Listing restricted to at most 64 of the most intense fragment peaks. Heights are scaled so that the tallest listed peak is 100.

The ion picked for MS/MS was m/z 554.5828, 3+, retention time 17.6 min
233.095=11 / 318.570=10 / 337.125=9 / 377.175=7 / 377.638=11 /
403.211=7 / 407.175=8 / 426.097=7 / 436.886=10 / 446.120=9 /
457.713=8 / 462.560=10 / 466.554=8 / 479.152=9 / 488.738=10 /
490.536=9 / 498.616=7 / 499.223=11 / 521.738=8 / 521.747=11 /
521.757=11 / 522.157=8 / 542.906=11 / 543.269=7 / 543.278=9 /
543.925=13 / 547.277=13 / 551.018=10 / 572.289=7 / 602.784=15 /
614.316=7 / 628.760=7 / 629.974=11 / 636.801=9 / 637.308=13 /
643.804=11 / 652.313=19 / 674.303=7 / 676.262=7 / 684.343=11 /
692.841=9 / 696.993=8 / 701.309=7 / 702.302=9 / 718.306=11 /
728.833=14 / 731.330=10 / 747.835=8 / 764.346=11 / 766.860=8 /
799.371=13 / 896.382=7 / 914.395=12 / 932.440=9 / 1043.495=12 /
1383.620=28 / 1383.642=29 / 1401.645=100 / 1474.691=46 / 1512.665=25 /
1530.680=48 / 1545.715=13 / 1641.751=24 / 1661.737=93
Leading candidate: MEEMVKDDHDREK
Match confidence: 99%
Modifications: none
Formula: C66H108N20O26S2
Calculated mass: 1660.7185 Da
Mass error: +4.8 ppm
Backbone bonds with an ion: 8 of 12
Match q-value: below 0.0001
Assigned peaks: 547.277 y4+, 684.343 y5+, 799.371 y6+, 914.395 y7+, 521.747 y8++, 636.801 y10++, 1401.645 y11+, 1530.680 y12+, 896.382 y7-H2O+, 1383.642 y11-H2O+, 1512.665 y12-H2O+, 233.095 a2+

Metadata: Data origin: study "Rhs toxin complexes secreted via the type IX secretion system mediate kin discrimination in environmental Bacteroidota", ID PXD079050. Sample origin: Chryseobacterium nematophagum. Overnight culture supernatants were filtered and proteins precipitated with TCA, then digested with trypsin by FASP. Peptides were run by nanoLC on a C18 Aurora column coupled to a timsTOF HT in DDA-PASEF mode. Sample conditions: material: culture supernatant (secreted proteins); genotype: wild type; time: overnight culture; extract: TCA precipitation. Protein cleavage by trypsin. The peptides were measured on timsTOF HT.